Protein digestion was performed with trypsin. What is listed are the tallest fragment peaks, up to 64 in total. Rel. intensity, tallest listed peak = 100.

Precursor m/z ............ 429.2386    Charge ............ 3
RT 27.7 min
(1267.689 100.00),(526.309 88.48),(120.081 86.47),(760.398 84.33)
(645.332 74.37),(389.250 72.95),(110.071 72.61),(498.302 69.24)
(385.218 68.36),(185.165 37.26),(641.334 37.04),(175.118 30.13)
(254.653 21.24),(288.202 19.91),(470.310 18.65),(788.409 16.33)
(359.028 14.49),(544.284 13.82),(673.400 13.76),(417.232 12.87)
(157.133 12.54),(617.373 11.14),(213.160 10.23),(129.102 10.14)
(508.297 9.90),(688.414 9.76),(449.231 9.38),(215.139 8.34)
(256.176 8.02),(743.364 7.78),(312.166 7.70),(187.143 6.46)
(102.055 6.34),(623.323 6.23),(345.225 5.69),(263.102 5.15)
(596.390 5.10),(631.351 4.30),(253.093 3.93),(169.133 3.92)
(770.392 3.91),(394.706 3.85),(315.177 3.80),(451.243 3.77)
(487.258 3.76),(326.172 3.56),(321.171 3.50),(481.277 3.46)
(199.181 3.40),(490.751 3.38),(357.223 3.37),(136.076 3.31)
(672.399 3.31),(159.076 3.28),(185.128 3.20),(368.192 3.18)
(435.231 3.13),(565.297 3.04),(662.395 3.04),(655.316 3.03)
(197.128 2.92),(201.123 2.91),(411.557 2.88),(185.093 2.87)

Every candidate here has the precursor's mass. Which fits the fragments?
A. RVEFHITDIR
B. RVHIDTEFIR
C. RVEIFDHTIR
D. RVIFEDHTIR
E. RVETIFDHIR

C (RVEIFDHTIR). Matching the b and y ions to the spectrum gives 7 for A, 4 for B, 15 for C, 11 for D and 6 for E.

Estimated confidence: 99%
Ions assigned:
ion	m/z
y1	175.118
y2	288.202
y3	389.250
y4	526.309
y5	641.334
y5++	321.171
y6	788.409
y6++	394.706
y7++	451.243
y9++	565.297
b2	256.176
b3	385.218
b4	498.302
b6	760.398
b7++	449.231
y4-H2O	508.297
y4-H2O++	254.653
y5-H2O	623.323
y5-H2O++	312.166
y6-H2O	770.392
b2-NH3++	120.081
b3-NH3	368.192
b4-NH3	481.277
b6-NH3	743.364
b8-H2O++	490.751
a3	357.223
a4	470.310
int. TI-CO	187.143
int. TI-H2O	197.128
int. TI	215.139
int. DH	253.093
int. FD	263.102
imm(E)	102.055
imm(H)	110.071